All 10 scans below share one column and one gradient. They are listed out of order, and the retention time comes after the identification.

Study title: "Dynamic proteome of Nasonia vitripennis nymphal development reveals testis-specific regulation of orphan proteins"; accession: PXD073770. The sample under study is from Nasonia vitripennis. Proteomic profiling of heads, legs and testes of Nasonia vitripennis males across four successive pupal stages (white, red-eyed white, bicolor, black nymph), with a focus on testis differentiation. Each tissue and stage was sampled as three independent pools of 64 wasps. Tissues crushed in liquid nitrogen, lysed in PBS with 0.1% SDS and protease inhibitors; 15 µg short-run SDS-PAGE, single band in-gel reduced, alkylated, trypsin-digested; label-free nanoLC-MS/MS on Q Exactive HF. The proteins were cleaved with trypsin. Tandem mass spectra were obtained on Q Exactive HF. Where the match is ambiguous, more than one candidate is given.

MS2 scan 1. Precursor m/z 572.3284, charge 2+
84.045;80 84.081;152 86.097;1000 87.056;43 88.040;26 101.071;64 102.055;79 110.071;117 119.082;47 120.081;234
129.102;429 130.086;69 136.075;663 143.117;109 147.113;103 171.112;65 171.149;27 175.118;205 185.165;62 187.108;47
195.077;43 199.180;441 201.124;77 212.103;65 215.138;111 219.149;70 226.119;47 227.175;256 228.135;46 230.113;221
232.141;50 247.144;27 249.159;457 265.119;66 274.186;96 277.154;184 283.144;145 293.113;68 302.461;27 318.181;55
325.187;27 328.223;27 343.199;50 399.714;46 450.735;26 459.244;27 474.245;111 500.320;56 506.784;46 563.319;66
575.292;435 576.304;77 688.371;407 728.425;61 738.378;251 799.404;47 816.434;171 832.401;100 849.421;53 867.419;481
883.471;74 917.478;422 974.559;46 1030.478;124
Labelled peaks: imm(L/I) at 86.10, a2 at 199.18, y5 at 575.29, y8 at 917.48, y6 at 688.37, b2 at 227.18, int. TQ at 230.11, y1 at 175.12, y7 at 816.43, int. LT at 215.14, y4 at 474.25, imm(Q-NH3) at 84.05, precursor-H2O²⁺ at 563.32, int. TQ-H2O at 212.10, imm(Q) at 101.07, y2 at 232.14, int. LTQ at 343.20, y7-NH3 at 799.40, y7-H2O²⁺ at 399.71, y9-H2O²⁺ at 506.78, imm(N) at 87.06, int. LTQ-H2O at 325.19, y8²⁺ at 459.24, b3 at 328.22, y8-NH3²⁺ at 450.74
Candidates, best first:
* LLTQLTNQGR (high, 99%)
tR = 39.4 min

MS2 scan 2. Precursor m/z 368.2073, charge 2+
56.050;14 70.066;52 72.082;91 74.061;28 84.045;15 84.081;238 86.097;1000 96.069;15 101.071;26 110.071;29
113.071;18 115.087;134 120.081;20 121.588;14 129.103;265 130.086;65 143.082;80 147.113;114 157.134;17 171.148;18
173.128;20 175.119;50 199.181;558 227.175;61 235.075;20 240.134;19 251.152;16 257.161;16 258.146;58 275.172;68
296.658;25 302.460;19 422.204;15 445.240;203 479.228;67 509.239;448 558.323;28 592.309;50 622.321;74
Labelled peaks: imm(L/I) at 86.10, a2 at 199.18, y5 at 509.24, y1-H2O at 129.10, imm(K-NH3) at 84.08, y1 at 147.11, y6 at 622.32, y1-NH3 at 130.09, b2 at 227.18, y4 at 422.20
Candidates, best first:
* ILSSGMK (fairly high, 95%)
tR = 10.5 min

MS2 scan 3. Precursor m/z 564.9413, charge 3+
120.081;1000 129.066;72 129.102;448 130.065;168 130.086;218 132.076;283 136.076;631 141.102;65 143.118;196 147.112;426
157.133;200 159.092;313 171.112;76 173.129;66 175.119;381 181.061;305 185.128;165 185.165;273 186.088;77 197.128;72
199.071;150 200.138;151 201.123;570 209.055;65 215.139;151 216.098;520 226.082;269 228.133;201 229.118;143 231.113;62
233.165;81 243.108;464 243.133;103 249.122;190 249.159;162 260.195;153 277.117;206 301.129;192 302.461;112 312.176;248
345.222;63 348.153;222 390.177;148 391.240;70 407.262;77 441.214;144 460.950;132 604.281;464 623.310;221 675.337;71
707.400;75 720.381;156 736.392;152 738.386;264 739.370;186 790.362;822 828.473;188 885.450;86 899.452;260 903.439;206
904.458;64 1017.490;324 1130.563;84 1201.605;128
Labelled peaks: imm(F) at 120.08, b7 at 790.36, imm(Y) at 136.08, b2 at 216.10, y4 at 604.28, y1 at 175.12, y7 at 1017.49, imm(W) at 159.09, y2 at 312.18, int. FEA at 348.15, b8 at 903.44, y11²⁺ at 739.37, b2-NH3 at 199.07, y3 at 441.21, y9 at 1201.61, b8-H2O at 885.45, y8 at 1130.56
Candidates, best first:
* SQFEALNIWYEHR (high, 99%)
tR = 71.9 min

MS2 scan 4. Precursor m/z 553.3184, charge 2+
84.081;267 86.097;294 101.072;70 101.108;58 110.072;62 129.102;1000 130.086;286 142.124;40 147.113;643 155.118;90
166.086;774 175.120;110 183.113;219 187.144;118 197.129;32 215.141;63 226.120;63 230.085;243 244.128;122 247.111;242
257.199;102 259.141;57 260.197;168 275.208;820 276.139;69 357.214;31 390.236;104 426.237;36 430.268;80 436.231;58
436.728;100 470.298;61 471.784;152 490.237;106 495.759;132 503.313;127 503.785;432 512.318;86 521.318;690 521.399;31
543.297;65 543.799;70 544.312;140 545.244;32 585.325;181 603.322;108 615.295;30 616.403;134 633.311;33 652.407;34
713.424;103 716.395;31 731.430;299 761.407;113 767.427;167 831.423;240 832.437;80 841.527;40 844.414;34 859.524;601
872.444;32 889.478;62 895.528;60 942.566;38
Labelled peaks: y1-H2O at 129.10, y2 at 275.21, precursor-CH4SO²⁺ at 521.32, y1 at 147.11, y7 at 859.52, y8²⁺ at 503.79, y6 at 731.43, imm(L/I) at 86.10, y1-NH3 at 130.09, imm(K-NH3) at 84.08, b2 at 247.11, b7 at 831.42, b2-CH4SO at 183.11, b7-CH4SO at 767.43, y8-CH4SO²⁺ at 471.78, precursor-H2O²⁺ at 544.31, y5 at 616.40, y4 at 503.31, int. KD at 244.13, b5 at 603.32, b4 at 490.24, y3 at 390.24, y6-H2O at 713.42, y2-H2O at 257.20, y7²⁺ at 430.27, int. M[Oxidation]K at 276.14, int. KDIL at 470.30, b8-CH4SO at 895.53, imm(K) at 101.11, y7-H2O at 841.53, y8-CH4SO at 942.57, b4-CH4SO at 426.24, b6 at 716.40, y6-H2O²⁺ at 357.21
Candidates, best first:
* VM[Oxidation]KDILDKK (high, 99%)
tR = 12.8 min

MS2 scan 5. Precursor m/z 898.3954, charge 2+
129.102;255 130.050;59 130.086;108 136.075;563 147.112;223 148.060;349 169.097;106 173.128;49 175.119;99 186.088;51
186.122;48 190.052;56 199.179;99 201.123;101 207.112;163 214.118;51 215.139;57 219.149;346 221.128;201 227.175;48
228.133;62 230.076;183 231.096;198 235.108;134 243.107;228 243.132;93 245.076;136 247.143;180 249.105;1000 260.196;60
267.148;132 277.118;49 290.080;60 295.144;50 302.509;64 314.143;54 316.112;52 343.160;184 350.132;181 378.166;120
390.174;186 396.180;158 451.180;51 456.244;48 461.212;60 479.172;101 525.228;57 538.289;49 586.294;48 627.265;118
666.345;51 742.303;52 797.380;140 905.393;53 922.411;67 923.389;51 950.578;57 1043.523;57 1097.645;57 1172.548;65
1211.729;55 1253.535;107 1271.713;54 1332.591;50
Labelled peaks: y2 at 249.11, imm(Y) at 136.08, y1 at 148.06, int. NQ at 243.11, y2-H2O at 231.10, int. NQF at 390.17, b3 at 350.13, a2 at 207.11, y3 at 396.18, int. DE at 245.08, b2 at 235.11, int. FF-CO at 267.15, y3-H2O at 378.17, b11 at 1253.54, int. SL at 201.12, b4 at 479.17, b8-H2O at 922.41, int. ANQF at 461.21, y1-H2O at 130.05, y4-H2O at 525.23, int. ANQ at 314.14, int. ADE at 316.11, b8-NH3 at 923.39, a4 at 451.18, int. FF at 295.14, int. SL-CO at 173.13, int. EF at 277.12
Candidates, best first:
* YADEFNSLANQFFTE (high, 99%)
tR = 88.9 min

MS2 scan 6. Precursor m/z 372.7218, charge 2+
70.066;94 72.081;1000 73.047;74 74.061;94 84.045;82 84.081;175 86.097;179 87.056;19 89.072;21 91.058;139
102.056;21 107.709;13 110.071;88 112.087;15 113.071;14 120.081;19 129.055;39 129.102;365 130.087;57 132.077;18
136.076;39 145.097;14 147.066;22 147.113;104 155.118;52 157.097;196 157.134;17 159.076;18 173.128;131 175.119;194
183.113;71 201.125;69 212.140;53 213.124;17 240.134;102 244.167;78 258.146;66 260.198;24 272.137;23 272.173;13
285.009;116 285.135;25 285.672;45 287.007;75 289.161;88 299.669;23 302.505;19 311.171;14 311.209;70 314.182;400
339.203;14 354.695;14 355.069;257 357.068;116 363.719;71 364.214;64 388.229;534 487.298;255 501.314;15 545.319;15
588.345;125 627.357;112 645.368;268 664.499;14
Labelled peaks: imm(V) at 72.08, y3 at 388.23, y6-H2O²⁺ at 314.18, a2 at 129.10, y6 at 645.37, y4 at 487.30, b2 at 157.10, y1 at 175.12, int. TV-CO at 173.13, y5 at 588.35, y6-H2O at 627.36, b3-H2O at 240.13, imm(T) at 74.06, y2 at 289.16, int. TV-H2O at 183.11, precursor-H2O²⁺ at 363.72, int. TV at 201.13, b3 at 258.15, y5-H2O²⁺ at 285.67, y2-NH3 at 272.14, imm(N) at 87.06, int. GT at 159.08, imm(R-NH3) at 112.09, b4-H2O at 339.20
Candidates, best first:
* VGTVVNR (high, 99%)
tR = 14.1 min

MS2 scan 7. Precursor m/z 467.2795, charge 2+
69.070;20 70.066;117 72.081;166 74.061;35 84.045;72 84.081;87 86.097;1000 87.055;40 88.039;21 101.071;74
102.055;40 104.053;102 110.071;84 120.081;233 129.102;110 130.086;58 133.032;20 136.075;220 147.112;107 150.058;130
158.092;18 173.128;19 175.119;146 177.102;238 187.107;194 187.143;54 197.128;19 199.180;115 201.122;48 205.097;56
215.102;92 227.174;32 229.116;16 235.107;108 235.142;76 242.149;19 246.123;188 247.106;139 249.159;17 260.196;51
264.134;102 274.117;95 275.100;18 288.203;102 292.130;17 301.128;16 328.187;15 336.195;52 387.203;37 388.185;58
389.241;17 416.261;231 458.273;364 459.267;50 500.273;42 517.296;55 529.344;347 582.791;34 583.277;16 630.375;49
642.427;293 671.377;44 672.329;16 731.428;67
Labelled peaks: imm(L/I) at 86.10, precursor-H2O²⁺ at 458.27, y4 at 529.34, y5 at 642.43, y3 at 416.26, imm(Y) at 136.08, y1 at 175.12, int. LL-CO at 199.18, a2 at 264.13, y2 at 288.20, b2-H2O at 274.12, a1 at 101.07, imm(Q-NH3) at 84.05, b3-NH3 at 388.19, b3-H2O at 387.20, int. LL at 227.17, int. LQ at 242.15, y1-NH3 at 158.09, b2-NH3 at 275.10, b2 at 292.13
Candidates, best first:
* QYLLQIR (high, 99%)
tR = 54.9 min

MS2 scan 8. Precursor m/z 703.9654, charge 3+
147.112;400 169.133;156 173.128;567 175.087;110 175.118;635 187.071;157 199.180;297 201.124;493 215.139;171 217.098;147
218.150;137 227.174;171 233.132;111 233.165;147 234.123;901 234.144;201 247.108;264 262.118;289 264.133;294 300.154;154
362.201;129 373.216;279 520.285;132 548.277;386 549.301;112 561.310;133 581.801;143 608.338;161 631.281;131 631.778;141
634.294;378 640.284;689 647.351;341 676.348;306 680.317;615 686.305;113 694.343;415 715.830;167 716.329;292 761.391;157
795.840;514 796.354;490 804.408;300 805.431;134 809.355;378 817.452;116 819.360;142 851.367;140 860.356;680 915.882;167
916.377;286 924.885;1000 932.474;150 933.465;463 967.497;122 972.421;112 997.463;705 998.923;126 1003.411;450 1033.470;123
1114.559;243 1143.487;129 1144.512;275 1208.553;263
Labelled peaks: y14²⁺ at 924.89, a2 at 234.12, y13²⁺ at 860.36, y1 at 175.12, y12²⁺ at 795.84, y10²⁺ at 634.29, b2 at 262.12, y14-NH3²⁺ at 916.38, y11²⁺ at 715.83, y14-H2O²⁺ at 915.88, int. ALD at 300.15, y13-H2O²⁺ at 851.37, y4 at 561.31
Candidates, best first:
* NFEEC[Carbamidomethyl]YYEALDDETRR (high, 99%)
Likely co-fragmented peptide: KLFSNDVYGNYEC[Carbamidomethyl]FPTR [z=3] - y3 at 373.22, y4 at 520.29, y5 at 680.32, y6 at 809.36, y7 at 972.42, y9 at 1143.49
tR = 61.9 min

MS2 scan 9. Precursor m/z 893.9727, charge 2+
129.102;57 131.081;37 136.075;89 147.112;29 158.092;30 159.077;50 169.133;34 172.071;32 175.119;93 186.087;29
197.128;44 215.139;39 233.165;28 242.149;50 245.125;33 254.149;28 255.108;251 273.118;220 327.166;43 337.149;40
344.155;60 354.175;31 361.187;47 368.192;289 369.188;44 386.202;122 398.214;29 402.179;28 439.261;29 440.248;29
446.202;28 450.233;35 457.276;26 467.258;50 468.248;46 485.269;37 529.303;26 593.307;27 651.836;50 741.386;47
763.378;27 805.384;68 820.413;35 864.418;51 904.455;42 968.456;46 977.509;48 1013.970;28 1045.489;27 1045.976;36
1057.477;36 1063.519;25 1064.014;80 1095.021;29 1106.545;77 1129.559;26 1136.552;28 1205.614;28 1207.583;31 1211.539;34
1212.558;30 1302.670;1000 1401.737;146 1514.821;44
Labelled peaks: y11 at 1302.67, b4-H2O at 368.19, b3-H2O at 255.11, b3 at 273.12, y12 at 1401.74, b4 at 386.20, y1 at 175.12, y9 at 1106.55, y7 at 864.42, y11²⁺ at 651.84, b5-H2O at 467.26, y8 at 977.51, b5-NH3 at 468.25, y13 at 1514.82, int. VP at 197.13, int. TI at 215.14, b5 at 485.27, int. VP-CO at 169.13, a3 at 245.13, b2 at 172.07, y1-NH3 at 158.09, y10 at 1205.61, y6 at 763.38, a5 at 457.28
Candidates, best first:
* NGTIVPVEITC[Carbamidomethyl]SLLDR (high, 99%)
Likely co-fragmented peptide: SANAFVNFVQDFKQDYPDM[Oxidation]ITGR [z=3] - b2 at 159.08, b4 at 344.16, y5 at 593.31, y7 at 805.38, y10 at 1211.54
tR = 82.7 min

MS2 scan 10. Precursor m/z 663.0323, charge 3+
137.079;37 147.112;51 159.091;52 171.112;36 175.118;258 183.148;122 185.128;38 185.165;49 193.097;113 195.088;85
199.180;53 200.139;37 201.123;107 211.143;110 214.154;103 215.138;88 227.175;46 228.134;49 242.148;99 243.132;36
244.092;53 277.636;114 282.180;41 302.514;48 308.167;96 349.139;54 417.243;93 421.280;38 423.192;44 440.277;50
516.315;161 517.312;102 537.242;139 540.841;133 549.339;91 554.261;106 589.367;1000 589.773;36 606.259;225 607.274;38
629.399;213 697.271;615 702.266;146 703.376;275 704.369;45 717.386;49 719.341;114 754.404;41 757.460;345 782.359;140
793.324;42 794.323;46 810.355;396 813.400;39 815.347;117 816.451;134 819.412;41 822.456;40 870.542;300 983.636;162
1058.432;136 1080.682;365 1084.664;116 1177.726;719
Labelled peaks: y10²⁺ at 589.37, y10 at 1177.73, b6 at 697.27, b7 at 810.36, y9 at 1080.68, y6 at 757.46, y7 at 870.54, y1 at 175.12, y5 at 629.40, y8 at 983.64, y4 at 516.32, a7 at 782.36, b5 at 537.24, y9²⁺ at 540.84, int. IP-CO at 183.15, int. IP at 211.14, int. IQ-CO at 214.15, int. IQ at 242.15, b3 at 308.17, y3 at 417.24, int. PPLIQ at 549.34, int. LE-CO at 215.14, b2 at 195.09, b6²⁺ at 349.14, int. LI-CO at 199.18, int. LI at 227.18, b4 at 423.19, b7-NH3 at 793.32, int. IPPL at 421.28, int. LE at 243.13
Candidates, best first:
* GHIDNC[Carbamidomethyl]IPPLIQLVLER (high, 99%)
tR = 85.9 min